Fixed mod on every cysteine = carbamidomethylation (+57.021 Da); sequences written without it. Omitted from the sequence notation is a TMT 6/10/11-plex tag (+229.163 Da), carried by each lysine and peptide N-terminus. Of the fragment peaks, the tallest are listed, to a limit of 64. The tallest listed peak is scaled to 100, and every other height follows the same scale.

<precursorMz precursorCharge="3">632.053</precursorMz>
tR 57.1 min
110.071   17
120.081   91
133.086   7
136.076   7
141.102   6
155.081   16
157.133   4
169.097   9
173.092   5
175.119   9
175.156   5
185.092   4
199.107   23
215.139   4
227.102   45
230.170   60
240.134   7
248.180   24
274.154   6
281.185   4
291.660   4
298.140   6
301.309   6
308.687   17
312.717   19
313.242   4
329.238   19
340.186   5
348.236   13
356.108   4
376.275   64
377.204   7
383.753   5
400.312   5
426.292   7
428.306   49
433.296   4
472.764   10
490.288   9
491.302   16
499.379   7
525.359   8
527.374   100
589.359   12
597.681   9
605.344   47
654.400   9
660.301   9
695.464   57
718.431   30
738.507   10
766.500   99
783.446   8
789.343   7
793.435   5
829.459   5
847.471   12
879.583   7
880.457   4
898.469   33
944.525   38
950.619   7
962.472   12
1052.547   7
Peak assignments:
- y1, 376.28
- y2, 491.30
- y3, 605.34
- y4, 718.43
- y5, 847.47
- y6, 944.53
- y6 2+, 472.76
- b1, 329.24
- b2, 428.31
- b3, 527.37
- b5, 695.46
- b6, 766.50
- b7, 879.58
- b8, 950.62
- y5-H2O, 829.46
- a2, 400.31
- a3, 499.38
- a6, 738.51
- internal PA-CO, 141.10
- internal PA, 169.10
- internal PE-CO, 199.11
- internal PE, 227.10
- internal PAA, 240.13
- internal APE, 298.14
- internal PEI, 340.19
- tag ion, 230.17
Candidate sequences:
* VVVPAAIAPEINDK | high
Monoisotopic mass: 1893.1341 Da | Explained intensity: 64% | Cleavages seen: 12 of 13 | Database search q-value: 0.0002 | Neutral mass: 1893.137 Da | Order not fixed by the main ion series: P4-A5

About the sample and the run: The proteins were cleaved with trypsin.